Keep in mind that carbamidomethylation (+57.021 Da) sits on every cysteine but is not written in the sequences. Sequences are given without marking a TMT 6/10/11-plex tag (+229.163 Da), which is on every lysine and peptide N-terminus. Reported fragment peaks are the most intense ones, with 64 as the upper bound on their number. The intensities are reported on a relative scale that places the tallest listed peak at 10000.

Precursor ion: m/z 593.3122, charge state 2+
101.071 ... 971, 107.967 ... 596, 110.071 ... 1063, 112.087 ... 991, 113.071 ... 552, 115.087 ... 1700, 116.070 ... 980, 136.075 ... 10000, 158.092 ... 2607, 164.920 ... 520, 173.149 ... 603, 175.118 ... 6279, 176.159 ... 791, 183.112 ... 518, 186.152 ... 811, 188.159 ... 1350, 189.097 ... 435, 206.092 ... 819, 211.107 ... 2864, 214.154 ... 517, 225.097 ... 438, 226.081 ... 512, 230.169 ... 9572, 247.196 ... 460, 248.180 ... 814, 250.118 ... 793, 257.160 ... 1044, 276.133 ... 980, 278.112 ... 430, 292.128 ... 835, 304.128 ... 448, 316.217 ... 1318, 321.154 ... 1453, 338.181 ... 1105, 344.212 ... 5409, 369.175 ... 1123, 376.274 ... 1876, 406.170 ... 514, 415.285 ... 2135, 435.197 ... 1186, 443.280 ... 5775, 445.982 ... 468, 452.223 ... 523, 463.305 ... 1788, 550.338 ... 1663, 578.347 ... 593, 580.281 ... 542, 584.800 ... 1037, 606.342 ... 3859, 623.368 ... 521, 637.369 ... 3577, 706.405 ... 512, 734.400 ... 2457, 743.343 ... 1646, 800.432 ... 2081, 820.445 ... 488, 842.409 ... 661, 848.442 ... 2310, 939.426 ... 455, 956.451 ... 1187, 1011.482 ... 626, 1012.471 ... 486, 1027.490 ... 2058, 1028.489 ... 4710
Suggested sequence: NVYQNYR (confident, 99%)
Molecular formula: C50[13C]4H81N14[15N]O15 | Error: -3.6 ppm | Cleavages seen: 6 of 6 | Source protein: Exocyst complex component 8 (Exoc8, Q6PGF7) | Location: 58-64 | Taxon: Mus musculus | Measured neutral mass: 1184.610 Da
Peak assignments:
101.071 ... 971 <immonium Q>, 107.967 ... 596 <none>, 110.071 ... 1063 <none>, 112.087 ... 991 <immonium R-NH3>, 113.071 ... 552 <none>, 115.087 ... 1700 <none>, 116.070 ... 980 <none>, 136.075 ... 10000 <immonium Y>, 158.092 ... 2607 <y1-NH3>, 164.920 ... 520 <none>, 173.149 ... 603 <none>, 175.118 ... 6279 <y1>, 176.159 ... 791 <none>, 183.112 ... 518 <none>, 186.152 ... 811 <none>, 188.159 ... 1350 <none>, 189.097 ... 435 <none>, 206.092 ... 819 <none>, 211.107 ... 2864 <none>, 214.154 ... 517 <none>, 225.097 ... 438 <none>, 226.081 ... 512 <none>, 230.169 ... 9572 <intact tag>, 247.196 ... 460 <none>, 248.180 ... 814 <none>, 250.118 ... 793 <internal NY-CO>, 257.160 ... 1044 <none>, 276.133 ... 980 <none>, 278.112 ... 430 <internal NY>, 292.128 ... 835 <internal YQ>, 304.128 ... 448 <none>, 316.217 ... 1318 <a1>, 321.154 ... 1453 <y2-NH3>, 338.181 ... 1105 <y2>, 344.212 ... 5409 <b1>, 369.175 ... 1123 <none>, 376.274 ... 1876 <none>, 406.170 ... 514 <internal YQN>, 415.285 ... 2135 <a2>, 435.197 ... 1186 <y3-NH3>, 443.280 ... 5775 <b2>, 445.982 ... 468 <none>, 452.223 ... 523 <y3>, 463.305 ... 1788 <none>, 550.338 ... 1663 <none>, 578.347 ... 593 <a3>, 580.281 ... 542 <y4>, 584.800 ... 1037 <prec-NH3++>, 606.342 ... 3859 <b3>, 623.368 ... 521 <none>, 637.369 ... 3577 <none>, 706.405 ... 512 <a4>, 734.400 ... 2457 <b4>, 743.343 ... 1646 <y5>, 800.432 ... 2081 <none>, 820.445 ... 488 <a5>, 842.409 ... 661 <y6>, 848.442 ... 2310 <b5>, 939.426 ... 455 <none>, 956.451 ... 1187 <none>, 1011.482 ... 626 <none>, 1012.471 ... 486 <none>, 1027.490 ... 2058 <none>, 1028.489 ... 4710 <none>

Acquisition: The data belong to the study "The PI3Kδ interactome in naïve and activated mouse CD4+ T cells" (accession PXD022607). The analysed material came from Mus musculus. Recorded for this sample: material: CD4+ T cell blasts; extract: streptavidin affinity purification; mixed: p110δ-AviTag vs control pull-down, unstimulated vs TCR-stimulated. Cleaved with trypsin. Instrument used: Q Exactive Plus. Fragmentation used: HCD.